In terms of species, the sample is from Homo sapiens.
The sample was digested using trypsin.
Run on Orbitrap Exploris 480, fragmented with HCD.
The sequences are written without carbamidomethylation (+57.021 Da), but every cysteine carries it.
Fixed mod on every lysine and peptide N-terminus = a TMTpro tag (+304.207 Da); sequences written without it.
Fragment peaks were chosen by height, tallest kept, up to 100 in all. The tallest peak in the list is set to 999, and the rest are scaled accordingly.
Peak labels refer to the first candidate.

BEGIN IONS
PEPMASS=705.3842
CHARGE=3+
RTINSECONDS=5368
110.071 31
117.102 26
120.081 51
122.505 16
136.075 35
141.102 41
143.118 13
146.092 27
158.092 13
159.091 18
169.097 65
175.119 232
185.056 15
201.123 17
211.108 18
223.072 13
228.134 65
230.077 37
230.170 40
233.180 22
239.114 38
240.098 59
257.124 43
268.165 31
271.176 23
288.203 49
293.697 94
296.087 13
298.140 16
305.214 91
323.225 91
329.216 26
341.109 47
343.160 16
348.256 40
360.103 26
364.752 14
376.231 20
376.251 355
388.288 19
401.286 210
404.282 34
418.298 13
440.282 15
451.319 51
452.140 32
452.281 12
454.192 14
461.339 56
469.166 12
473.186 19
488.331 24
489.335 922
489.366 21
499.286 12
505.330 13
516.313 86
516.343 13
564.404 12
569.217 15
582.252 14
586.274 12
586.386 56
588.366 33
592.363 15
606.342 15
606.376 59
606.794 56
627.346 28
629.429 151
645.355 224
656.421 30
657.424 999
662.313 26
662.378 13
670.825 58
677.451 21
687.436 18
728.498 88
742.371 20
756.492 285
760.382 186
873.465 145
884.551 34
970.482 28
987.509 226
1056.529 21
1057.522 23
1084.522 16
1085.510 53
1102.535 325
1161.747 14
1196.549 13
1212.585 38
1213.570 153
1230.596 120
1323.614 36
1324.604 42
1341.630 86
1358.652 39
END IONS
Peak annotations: y1 175.119 | y2 288.203 | y3 401.286 | y4 516.313 | y5 645.355 | y6 760.382 | y7 873.465 | y8 987.509 | y9 1102.535 | y10 1230.596 | y11 1358.652 | b1 376.251 | b2 489.335 | b3 586.386 | b4 657.424 | b5 756.492 | b6 884.551 | y1-NH3 158.092 | y2-NH3 271.176 | y4-NH3 499.286 | y5-H2O 627.346 | y6-H2O 742.371 | y8-NH3 970.482 | y9-H2O 1084.522 | y9-NH3 1085.510 | y10-H2O 1212.585 | y10-NH3 1213.570 | y10-H2O 2+ 606.794 | y11-NH3 1341.630 | y11-H2O 2+ 670.825 | a1 348.256 | a2 461.339 | a4 629.429 | a5 728.498 | internal-PA-CO 141.102 | internal-PA 169.097 | internal-VQ 228.134 | internal-N[Deamidated]N 230.077 | internal-QQ 257.124 | internal-PAV 268.165 | internal-N[Deamidated]NL 343.160 | internal-DED 360.103 | internal-LDED 473.186 | tag ion 305.214
Best match: ALPAVQQN[Deamidated]NLDEDLIR (prob. 98%)
Calculated mass: 2113.1340 Da
Intensity explained: 80%
Backbone bonds with an ion: 15 of 15
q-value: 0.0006
From protein: Ubiquitin-like modifier-activating enzyme 1 (UBA1, P22314)
Protein positions: 369-384
Residues the ladder does not order: none